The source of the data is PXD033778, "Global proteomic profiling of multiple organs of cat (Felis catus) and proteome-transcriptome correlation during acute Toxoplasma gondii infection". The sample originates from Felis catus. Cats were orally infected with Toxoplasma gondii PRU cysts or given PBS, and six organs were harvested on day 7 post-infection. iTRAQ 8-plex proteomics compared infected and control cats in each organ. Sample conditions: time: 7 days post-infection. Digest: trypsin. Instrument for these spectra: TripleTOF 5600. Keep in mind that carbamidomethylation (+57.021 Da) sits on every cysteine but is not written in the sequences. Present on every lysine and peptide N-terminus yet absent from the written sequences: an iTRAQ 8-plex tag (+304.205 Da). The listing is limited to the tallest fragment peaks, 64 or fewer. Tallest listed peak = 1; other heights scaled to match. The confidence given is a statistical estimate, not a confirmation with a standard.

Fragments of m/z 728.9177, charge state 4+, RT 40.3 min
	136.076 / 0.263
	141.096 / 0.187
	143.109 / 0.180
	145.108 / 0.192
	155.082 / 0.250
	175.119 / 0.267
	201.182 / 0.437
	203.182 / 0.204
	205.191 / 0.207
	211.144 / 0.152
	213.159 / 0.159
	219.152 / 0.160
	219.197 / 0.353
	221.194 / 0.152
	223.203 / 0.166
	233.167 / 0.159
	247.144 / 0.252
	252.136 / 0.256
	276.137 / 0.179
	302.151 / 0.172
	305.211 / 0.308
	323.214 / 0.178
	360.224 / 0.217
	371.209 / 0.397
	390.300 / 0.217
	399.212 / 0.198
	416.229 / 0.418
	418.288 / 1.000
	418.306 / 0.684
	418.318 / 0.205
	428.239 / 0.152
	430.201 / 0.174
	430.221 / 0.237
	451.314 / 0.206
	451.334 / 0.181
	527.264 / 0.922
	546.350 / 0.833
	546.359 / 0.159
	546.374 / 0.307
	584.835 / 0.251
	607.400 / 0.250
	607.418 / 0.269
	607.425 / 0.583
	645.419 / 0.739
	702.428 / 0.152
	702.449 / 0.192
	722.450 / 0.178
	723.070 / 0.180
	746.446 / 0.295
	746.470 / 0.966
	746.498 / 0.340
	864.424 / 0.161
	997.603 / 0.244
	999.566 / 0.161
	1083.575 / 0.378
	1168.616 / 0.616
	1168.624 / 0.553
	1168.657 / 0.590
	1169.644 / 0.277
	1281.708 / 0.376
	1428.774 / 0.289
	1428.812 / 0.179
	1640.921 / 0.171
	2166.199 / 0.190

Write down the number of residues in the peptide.
The peptide is 20 residues long.

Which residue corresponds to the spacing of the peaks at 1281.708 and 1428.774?
A residue mass of 147.068, that of phenylalanine (F), matches the observed gap of 147.066.

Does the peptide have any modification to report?
No reportable modification.

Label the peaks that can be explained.
175.12: y1 | 607.42: y2 | 722.45: y3 | 1168.62: y7 | 1281.71: y8 | 1428.77: y9 | 1640.92: y11 | 723.07: y16+++ | 546.36: b2 | 645.42: b3 | 746.47: b4 | 997.60: b7 | 390.30: a1 | 252.14: PPG internal | 302.15: PGF internal | 527.26: PPGFQ internal | 136.08: imm(Y) | 305.21: cleaved tag

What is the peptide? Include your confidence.
IQVTPPGFQLVFLPYADDKR
Probability: 0.99

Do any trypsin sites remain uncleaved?
Missed after K19; count 1.

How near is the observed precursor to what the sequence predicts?
That is an error of -0.1 ppm, since the calculated m/z is 728.9178.